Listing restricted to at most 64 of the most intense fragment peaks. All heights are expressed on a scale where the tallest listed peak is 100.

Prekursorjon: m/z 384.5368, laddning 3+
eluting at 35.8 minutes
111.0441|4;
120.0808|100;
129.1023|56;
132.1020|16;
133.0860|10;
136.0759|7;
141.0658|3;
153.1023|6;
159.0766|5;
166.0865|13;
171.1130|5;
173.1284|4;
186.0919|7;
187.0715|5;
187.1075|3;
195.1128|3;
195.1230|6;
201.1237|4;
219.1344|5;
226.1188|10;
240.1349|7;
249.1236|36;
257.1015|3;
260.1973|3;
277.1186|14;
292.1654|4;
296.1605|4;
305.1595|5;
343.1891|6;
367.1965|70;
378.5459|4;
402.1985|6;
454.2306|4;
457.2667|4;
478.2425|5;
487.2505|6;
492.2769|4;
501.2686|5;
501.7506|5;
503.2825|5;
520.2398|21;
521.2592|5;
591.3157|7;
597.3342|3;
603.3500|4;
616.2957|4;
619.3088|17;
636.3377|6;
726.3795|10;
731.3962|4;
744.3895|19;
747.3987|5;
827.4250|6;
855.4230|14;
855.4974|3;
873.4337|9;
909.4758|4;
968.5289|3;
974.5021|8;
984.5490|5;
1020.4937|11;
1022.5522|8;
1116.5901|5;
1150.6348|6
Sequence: FEKDVKGESL
Match confidence: 99%
Not ruled out: none found
Modified residues: none
Calculated mass: 1150.5870 Da
Explained intensity: 37%
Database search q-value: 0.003
Protein match: Epithelial cell adhesion molecule (EPCAM, P16422)
Species: Homo sapiens
Precursor neutral mass: 1150.589 Da
Annotation: 120.0808 = immonium F, 249.1236 = a2, 520.2398 = b4, 619.3088 = b5, 132.1020 = y1, 277.1186 = b2, 1020.4937 = b9, 591.3157 = a5, 402.1985 = internal KGES, 747.3987 = b6, 501.7506 = b9-H2O++, 219.1344 = y2, 201.1237 = y2-H2O

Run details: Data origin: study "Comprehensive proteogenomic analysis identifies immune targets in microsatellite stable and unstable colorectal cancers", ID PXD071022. Organism of origin: Homo sapiens. Experimental condition: material: primary tumor tissue (large intestine); clinical group: colorectal adenocarcinoma; extract: HLA class I peptides (W6/32 immunoprecipitation). Peptides analyzed as is, no protease digest. Instrument | Orbitrap Ascend.